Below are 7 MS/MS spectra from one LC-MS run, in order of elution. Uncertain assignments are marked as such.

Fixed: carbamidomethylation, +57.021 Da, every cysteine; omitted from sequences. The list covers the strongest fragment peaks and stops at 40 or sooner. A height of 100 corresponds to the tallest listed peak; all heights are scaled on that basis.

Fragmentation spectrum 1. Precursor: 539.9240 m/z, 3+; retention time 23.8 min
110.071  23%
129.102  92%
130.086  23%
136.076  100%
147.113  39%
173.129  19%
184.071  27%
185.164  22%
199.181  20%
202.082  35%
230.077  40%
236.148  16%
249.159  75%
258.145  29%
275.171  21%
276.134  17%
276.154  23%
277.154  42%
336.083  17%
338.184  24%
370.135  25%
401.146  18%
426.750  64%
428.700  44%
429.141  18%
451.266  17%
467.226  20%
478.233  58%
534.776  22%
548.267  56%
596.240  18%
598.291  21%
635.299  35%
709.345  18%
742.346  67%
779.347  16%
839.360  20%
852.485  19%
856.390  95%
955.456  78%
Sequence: N[Deamidated]DRYIVNGSHEANK
Certainty: 75%
Could also be: NDR[Deamidated]YIVNGSHEANK (25%)
Organism: Homo sapiens
Interpreted peaks, taking the likeliest candidate:
110.071  23% Imm-H
129.102  92% y(1)-H2O
130.086  23% y(1)-NH3
136.076  100% Imm-Y
147.113  39% y(1)
173.129  19% ?
184.071  27% ?
185.164  22% ?
199.181  20% ?
202.082  35% ?
230.077  40% ?
236.148  16% ?
249.159  75% int YI-CO
258.145  29% ?
275.171  21% ?
276.134  17% ?
276.154  23% ?
277.154  42% int YI
336.083  17% ?
338.184  24% ?
370.135  25% b(3)-NH3
401.146  18% ?
426.750  64% ?
428.700  44% y(8) 2+
429.141  18% ?
451.266  17% ?
467.226  20% b(8) 2+
478.233  58% y(9) 2+
534.776  22% y(10) 2+
548.267  56% ?
596.240  18% ?
598.291  21% y(5)
635.299  35% ?
709.345  18% ?
742.346  67% y(7)
779.347  16% ?
839.360  20% y(8)-NH3
852.485  19% ?
856.390  95% y(8)
955.456  78% y(9)

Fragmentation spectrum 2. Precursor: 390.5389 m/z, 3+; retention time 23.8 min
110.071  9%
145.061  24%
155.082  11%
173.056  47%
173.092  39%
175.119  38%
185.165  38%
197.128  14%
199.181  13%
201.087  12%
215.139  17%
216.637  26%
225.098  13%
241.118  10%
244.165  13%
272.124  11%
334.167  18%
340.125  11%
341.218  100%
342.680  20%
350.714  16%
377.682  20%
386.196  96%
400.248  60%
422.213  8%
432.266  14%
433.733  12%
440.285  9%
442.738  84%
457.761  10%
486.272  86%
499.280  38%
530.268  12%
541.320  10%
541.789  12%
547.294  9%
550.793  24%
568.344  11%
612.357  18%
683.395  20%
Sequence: [Carbamyl]-EIISHDTRR
Certainty: 99%
Mods: carbamylation on the N-terminus | Organism: Homo sapiens
Interpreted peaks:
110.071  9% Imm-H
145.061  24% a(1)
155.082  11% ?
173.056  47% b(1)
173.092  39% ?
175.119  38% y(1)
185.165  38% ?
197.128  14% ?
199.181  13% ?
201.087  12% ?
215.139  17% ?
216.637  26% y(3) 2+
225.098  13% int SH
241.118  10% ?
244.165  13% ?
272.124  11% ?
334.167  18% y(5)-NH3 2+
340.125  11% int SHD
341.218  100% ?
342.680  20% y(5) 2+
350.714  16% ?
377.682  20% y(6)-NH3 2+
386.196  96% y(6) 2+
400.248  60% ?
422.213  8% ?
432.266  14% y(3)
433.733  12% y(7)-H2O 2+
440.285  9% ?
442.738  84% y(7) 2+
457.761  10% ?
486.272  86% ?
499.280  38% y(8) 2+
530.268  12% y(4)-NH3
541.320  10% ?
541.789  12% ?
547.294  9% y(4)
550.793  24% ?
568.344  11% ?
612.357  18% ?
683.395  20% ?

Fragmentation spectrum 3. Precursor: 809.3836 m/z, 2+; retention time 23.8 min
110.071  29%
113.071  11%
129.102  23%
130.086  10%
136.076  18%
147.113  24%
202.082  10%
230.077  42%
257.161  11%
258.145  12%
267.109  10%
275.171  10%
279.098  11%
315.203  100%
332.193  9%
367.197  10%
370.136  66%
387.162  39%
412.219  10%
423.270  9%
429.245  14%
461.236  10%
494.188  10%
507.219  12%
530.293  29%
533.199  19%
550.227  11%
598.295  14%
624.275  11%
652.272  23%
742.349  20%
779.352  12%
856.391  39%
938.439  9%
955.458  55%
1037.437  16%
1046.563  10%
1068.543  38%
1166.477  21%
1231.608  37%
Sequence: NDR[Deamidated]YIVNGSHEANK
Certainty: 99%
Mods: citrullination on R3 | Organism: Homo sapiens
Interpreted peaks:
110.071  29% Imm-H
113.071  11% ?
129.102  23% y(1)-H2O
130.086  10% y(1)-NH3
136.076  18% Imm-Y
147.113  24% y(1)
202.082  10% a(2)
230.077  42% b(2)
257.161  11% ?
258.145  12% ?
267.109  10% int HE
275.171  10% ?
279.098  11% ?
315.203  100% ?
332.193  9% y(3)
367.197  10% ?
370.136  66% b(3)-NH3
387.162  39% b(3)
412.219  10% ?
423.270  9% ?
429.245  14% ?
461.236  10% y(4)
494.188  10% ?
507.219  12% ?
530.293  29% ?
533.199  19% b(4)-NH3
550.227  11% b(4)
598.295  14% y(5)
624.275  11% ?
652.272  23% ?
742.349  20% y(7)
779.352  12% ?
856.391  39% y(8)
938.439  9% y(9)-NH3
955.458  55% y(9)
1037.437  16% ?
1046.563  10% ?
1068.543  38% y(10)
1166.477  21% ?
1231.608  37% y(11)

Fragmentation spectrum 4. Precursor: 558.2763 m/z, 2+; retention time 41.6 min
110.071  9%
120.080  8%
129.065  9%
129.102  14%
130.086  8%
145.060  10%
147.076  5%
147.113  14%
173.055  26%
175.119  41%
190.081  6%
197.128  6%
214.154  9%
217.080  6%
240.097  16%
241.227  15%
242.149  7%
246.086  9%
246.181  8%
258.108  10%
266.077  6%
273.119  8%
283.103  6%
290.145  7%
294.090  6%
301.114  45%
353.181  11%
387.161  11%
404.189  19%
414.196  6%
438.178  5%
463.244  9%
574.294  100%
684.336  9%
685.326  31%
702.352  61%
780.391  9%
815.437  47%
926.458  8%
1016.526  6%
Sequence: [Carbamyl]-EQLQGLNDR
Certainty: 99%
Mods: carbamylation on the N-terminus
Interpreted peaks:
110.071  9% ?
120.080  8% ?
129.065  9% ?
129.102  14% ?
130.086  8% ?
145.060  10% a(1)
147.076  5% ?
147.113  14% ?
173.055  26% b(1)
175.119  41% y(1)
190.081  6% ?
197.128  6% ?
214.154  9% int QL-CO
217.080  6% ?
240.097  16% ?
241.227  15% ?
242.149  7% int QL
246.086  9% ?
246.181  8% ?
258.108  10% ?
266.077  6% ?
273.119  8% a(2)
283.103  6% b(2)-H2O
290.145  7% y(2)
294.090  6% ?
301.114  45% b(2)
353.181  11% ?
387.161  11% y(3)-NH3
404.189  19% y(3)
414.196  6% b(3)
438.178  5% ?
463.244  9% y(8)-H2O 2+
574.294  100% y(5)
684.336  9% y(6)-H2O
685.326  31% y(6)-NH3
702.352  61% y(6)
780.391  9% ?
815.437  47% y(7)
926.458  8% ?
1016.526  6% ?

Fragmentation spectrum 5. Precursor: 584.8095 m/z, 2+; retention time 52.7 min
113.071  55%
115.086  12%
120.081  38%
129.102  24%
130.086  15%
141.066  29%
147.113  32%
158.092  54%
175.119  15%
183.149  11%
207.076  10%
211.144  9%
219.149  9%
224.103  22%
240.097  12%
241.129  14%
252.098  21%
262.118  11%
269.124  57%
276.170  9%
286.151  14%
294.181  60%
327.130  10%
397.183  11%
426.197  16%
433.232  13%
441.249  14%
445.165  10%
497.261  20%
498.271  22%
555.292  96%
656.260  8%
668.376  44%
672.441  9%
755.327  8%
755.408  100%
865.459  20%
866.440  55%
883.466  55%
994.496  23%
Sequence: R[Deamidated]QQSLGGFFK
Certainty: 99%
Mods: citrullination on R1 | Organism: Homo sapiens
Interpreted peaks:
113.071  55% ?
115.086  12% ?
120.081  38% Imm-F
129.102  24% y(1)-H2O
130.086  15% y(1)-NH3
141.066  29% ?
147.113  32% y(1)
158.092  54% ?
175.119  15% ?
183.149  11% ?
207.076  10% ?
211.144  9% ?
219.149  9% ?
224.103  22% ?
240.097  12% ?
241.129  14% ?
252.098  21% ?
262.118  11% int GGF
269.124  57% b(2)-NH3
276.170  9% y(2)-H2O
286.151  14% b(2)
294.181  60% y(2)
327.130  10% ?
397.183  11% b(3)-NH3
426.197  16% ?
433.232  13% y(8)-H2O 2+
441.249  14% y(3)
445.165  10% ?
497.261  20% y(9)-H2O 2+
498.271  22% y(4)
555.292  96% y(5)
656.260  8% ?
668.376  44% y(6)
672.441  9% ?
755.327  8% ?
755.408  100% y(7)
865.459  20% y(8)-H2O
866.440  55% y(8)-NH3
883.466  55% y(8)
994.496  23% y(9)-NH3

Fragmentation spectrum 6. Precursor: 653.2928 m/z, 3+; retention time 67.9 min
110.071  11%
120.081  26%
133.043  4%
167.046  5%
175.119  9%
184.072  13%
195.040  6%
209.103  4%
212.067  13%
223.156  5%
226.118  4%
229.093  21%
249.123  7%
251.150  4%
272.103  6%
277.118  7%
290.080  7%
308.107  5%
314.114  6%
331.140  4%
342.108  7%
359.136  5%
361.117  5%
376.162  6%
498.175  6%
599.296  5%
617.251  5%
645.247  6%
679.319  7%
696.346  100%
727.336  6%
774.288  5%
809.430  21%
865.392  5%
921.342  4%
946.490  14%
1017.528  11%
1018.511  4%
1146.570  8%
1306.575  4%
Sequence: NNFEFCEAHIPFYNR
Certainty: 99%
Mods: only the fixed ones | Organism: Homo sapiens
Interpreted peaks:
110.071  11% Imm-H
120.081  26% Imm-F
133.043  4% Imm-C(cam)
167.046  5% ?
175.119  9% y(1)
184.072  13% ?
195.040  6% ?
209.103  4% int AH
212.067  13% b(2)-NH3
223.156  5% int HI-CO
226.118  4% ?
229.093  21% b(2)
249.123  7% int FE-CO
251.150  4% int HI
272.103  6% ?
277.118  7% int FE
290.080  7% int CE
308.107  5% int FC
314.114  6% ?
331.140  4% ?
342.108  7% ?
359.136  5% b(3)-NH3
361.117  5% int CEA
376.162  6% b(3)
498.175  6% int CEAH
599.296  5% y(4)
617.251  5% ?
645.247  6% ?
679.319  7% y(5)-NH3
696.346  100% y(5)
727.336  6% y(11) 2+
774.288  5% ?
809.430  21% y(6)
865.392  5% y(13) 2+
921.342  4% ?
946.490  14% y(7)
1017.528  11% y(8)
1018.511  4% ?
1146.570  8% y(9)
1306.575  4% ?

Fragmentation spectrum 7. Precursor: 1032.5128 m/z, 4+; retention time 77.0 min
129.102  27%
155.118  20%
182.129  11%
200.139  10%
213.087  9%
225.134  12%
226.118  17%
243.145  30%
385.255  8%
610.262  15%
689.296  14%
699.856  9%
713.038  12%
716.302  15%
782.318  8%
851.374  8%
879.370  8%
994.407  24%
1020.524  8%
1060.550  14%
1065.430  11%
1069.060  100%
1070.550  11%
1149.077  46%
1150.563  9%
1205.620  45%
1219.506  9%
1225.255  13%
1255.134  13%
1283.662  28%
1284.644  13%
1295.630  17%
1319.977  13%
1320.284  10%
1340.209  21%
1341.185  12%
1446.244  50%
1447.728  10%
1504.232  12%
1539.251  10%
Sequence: [Carbamyl]-KAPDAGGCLHADPDLGVLCPTGCQLQEALLQQERPIR
Certainty: 90%
Mods: carbamylation on the N-terminus | Organism: Homo sapiens
Interpreted peaks:
129.102  27% ?
155.118  20% ?
182.129  11% ?
200.139  10% ?
213.087  9% int PD
225.134  12% b(2)-H2O
226.118  17% b(2)-NH3
243.145  30% b(2)
385.255  8% y(3)
610.262  15% b(12)-NH3 2+
689.296  14% ?
699.856  9% ?
713.038  12% y(18) 3+
716.302  15% b(14)-NH3 2+
782.318  8% b(8)-H2O
851.374  8% ?
879.370  8% ?
994.407  24% ?
1020.524  8% ?
1060.550  14% y(18)-NH3 2+
1065.430  11% ?
1069.060  100% y(18) 2+
1070.550  11% ?
1149.077  46% y(19) 2+
1150.563  9% ?
1205.620  45% y(20) 2+
1219.506  9% b(12)-NH3
1225.255  13% ?
1255.134  13% ?
1283.662  28% y(22) 2+
1284.644  13% ?
1295.630  17% y(35) 3+
1319.977  13% ?
1320.284  10% ?
1340.209  21% y(23) 2+
1341.185  12% ?
1446.244  50% y(25) 2+
1447.728  10% ?
1504.232  12% ?
1539.251  10% ?

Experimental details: Derived from Homo sapiens. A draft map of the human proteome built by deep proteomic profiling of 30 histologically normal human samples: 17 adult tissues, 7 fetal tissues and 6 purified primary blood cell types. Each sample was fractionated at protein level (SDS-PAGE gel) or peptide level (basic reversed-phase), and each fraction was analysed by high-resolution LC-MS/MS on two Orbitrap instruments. Sample conditions: clinical group: histologically normal; time: adult; material: spinal cord; extract: basic reversed-phase peptide fractionation; method: basic reversed-phase fractionation, LTQ Orbitrap Elite; fraction: 17. Digestion of the proteins employed trypsin. The data were collected using HCD fragmentation.